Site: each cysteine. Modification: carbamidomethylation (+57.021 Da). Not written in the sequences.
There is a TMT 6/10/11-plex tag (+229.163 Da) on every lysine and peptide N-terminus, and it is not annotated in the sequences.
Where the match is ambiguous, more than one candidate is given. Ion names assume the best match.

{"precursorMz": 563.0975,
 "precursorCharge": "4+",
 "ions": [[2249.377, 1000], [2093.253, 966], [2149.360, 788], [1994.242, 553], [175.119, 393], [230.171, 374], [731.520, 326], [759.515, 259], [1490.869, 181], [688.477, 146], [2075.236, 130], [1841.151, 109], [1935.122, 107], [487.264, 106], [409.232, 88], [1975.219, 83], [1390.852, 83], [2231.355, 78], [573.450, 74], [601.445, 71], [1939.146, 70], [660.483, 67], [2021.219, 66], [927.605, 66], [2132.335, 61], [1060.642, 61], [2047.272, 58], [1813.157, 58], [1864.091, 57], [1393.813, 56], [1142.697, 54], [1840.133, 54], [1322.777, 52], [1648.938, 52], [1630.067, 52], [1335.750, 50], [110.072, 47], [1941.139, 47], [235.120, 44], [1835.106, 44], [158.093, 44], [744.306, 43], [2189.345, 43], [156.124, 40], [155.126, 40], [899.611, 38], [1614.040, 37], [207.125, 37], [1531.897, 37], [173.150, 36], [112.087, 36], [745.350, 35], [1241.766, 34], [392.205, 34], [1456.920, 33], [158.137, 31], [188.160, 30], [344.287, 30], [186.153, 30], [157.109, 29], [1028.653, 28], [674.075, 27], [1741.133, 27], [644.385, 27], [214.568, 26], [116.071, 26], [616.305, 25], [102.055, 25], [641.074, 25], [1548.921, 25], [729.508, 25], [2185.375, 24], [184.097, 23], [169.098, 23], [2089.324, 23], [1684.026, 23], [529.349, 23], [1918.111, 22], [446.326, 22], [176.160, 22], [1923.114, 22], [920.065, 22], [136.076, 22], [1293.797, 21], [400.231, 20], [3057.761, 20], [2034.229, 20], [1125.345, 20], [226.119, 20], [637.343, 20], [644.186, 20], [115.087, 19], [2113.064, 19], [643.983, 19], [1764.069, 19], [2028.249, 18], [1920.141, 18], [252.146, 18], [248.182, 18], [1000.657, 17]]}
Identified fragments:
mz,ion
112.087,imm. R-NH3
157.109,y(1)-H2O
158.093,y(1)-NH3
175.119,y(1)
230.171,whole tag
660.483,a(2)
688.477,b(2)
731.520,a(3)
759.515,b(3)
1393.813,y(12)
1490.869,y(13)
2249.377,prec
Rank 1: KTAPPGSAVGKQPAPR (90%)
Mods: only the fixed ones | Elemental formula: C92[13C]12H176N25[15N]3O26 | Calculated monoisotopic mass: 2248.3624 Da | Error: -0.7 ppm | Source protein: Death-inducer obliterator 1 (DIDO1, Q9BTC0) | Residues: 549-564 | Protein's organism: Homo sapiens

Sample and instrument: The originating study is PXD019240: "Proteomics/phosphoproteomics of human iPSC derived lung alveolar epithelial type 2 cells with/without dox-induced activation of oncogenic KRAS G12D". The sample material stems from Homo sapiens. Sample conditions: strain: iPSC line with NKX2-1 GFP and SFTPC tdTomato reporters; material: iPSC-derived alveolar epithelial type 2 cells; genotype: doxycycline-inducible KRAS G12D in AAVS1; extract: whole proteome; tmt mix: doxycycline vs vehicle. The peptides come from proteins digested with trypsin. The instrument in this experiment was Q Exactive HF-X. Processing: isotope clusters collapsed and converted to charge 1; other peaks left as measured.